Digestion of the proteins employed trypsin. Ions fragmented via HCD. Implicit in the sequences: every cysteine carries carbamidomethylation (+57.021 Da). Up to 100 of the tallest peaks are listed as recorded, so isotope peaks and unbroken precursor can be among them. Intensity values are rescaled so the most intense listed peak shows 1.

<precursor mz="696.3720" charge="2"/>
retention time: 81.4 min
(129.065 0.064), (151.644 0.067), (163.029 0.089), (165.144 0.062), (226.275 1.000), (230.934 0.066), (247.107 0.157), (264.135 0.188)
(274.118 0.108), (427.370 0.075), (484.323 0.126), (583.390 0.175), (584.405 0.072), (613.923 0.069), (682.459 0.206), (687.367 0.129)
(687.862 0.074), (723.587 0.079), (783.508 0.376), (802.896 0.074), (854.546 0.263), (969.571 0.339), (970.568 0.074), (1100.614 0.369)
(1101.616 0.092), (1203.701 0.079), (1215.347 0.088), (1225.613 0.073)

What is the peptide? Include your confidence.
QYMDATVVPVLR
Est. probability: 99%

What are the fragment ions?
783.51 y7, 1100.61 y10, 969.57 y9, 854.55 y8, 682.46 y6, 264.14 a2, 583.39 y5, 687.37 precursor-H2O^2, 484.32 y4, 274.12 b2-H2O, 1101.62 y10 M+1, 687.86 precursor-H2O^2 M+1, 970.57 y9 M+1

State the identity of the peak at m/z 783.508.
Identity of m/z 783.508: y7 - the last 7 residues (TVVPVLR), charge 1+.

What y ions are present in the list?
y4, y5, y6, y7, y8, y9 and y10.

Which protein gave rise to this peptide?
Guanylate kinase 1 (CHLRE_08g377350v5, A0A2K3DHS7, Chlamydomonas reinhardtii), residues 1036 to 1047.